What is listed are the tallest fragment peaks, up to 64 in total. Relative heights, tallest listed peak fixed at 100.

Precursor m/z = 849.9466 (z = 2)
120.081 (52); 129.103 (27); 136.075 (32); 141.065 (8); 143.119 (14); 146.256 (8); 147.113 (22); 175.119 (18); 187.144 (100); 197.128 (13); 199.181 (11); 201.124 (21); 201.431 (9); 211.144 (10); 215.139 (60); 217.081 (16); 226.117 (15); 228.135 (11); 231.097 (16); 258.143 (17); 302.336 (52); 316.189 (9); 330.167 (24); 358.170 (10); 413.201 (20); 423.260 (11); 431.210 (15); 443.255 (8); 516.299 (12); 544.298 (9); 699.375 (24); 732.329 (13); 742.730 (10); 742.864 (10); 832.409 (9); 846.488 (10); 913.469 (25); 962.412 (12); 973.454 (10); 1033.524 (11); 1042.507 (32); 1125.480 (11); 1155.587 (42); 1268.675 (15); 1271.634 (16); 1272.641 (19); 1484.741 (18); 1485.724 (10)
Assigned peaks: 120.08 [immonium F], 129.10 [y1-H2O+], 136.08 [immonium Y], 147.11 [y1+], 187.14 [a2+], 197.13 [b2-H2O+], 215.14 [b2+], 217.08 [int. TD], 316.19 [b3+], 330.17 [int. LTD], 413.20 [b4-H2O+], 423.26 [y3+], 431.21 [b4+], 516.30 [a5+], 544.30 [b5+], 699.38 [y5+], 913.47 [y7+], 1042.51 [y8+], 1155.59 [y9+], 1268.68 [y10+], 1484.74 [y12+]
Rank 1: TLTDILEDVFELYK
P(correct): 0.99
Monoisotopic mass: 1697.8764 Da | Precursor error: +1.3 ppm | Protein: Dynein heavy chain (QR46_1955, A0A132NVD8) | Location: 1823-1836 | Stretches of unproven order: T1-L2, D8-V9, F10-E11, L12-Y13

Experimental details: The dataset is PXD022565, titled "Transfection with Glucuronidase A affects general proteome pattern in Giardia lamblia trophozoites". The sample material stems from Giardia duodenalis assemblage B. Sample details: strain: WBC6; material: trophozoites; genotype: wild type (untransfected); medium: modified TYI-S-33. Enzymatic digestion was performed using trypsin. Tandem mass spectra were obtained on Q Exactive HF by means of HCD fragmentation.